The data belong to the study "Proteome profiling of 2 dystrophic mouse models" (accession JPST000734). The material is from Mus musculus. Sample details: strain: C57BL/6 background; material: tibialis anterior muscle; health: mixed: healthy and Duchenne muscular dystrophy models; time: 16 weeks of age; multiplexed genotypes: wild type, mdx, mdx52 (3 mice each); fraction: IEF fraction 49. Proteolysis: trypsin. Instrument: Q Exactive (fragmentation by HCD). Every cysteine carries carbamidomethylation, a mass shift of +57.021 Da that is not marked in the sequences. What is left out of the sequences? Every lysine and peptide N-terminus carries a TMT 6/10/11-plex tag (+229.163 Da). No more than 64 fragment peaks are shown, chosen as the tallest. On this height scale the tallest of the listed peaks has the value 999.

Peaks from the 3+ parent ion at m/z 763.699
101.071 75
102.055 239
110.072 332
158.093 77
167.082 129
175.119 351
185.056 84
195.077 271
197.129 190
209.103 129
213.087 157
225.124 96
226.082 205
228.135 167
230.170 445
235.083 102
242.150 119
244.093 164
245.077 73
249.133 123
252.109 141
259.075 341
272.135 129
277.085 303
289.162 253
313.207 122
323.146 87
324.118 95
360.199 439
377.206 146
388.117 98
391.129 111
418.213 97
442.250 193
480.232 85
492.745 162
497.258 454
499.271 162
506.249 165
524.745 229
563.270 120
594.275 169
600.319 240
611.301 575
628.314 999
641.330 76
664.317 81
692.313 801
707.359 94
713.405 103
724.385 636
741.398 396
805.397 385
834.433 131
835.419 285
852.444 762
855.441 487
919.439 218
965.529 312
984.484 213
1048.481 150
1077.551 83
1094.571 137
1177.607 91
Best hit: no reliable match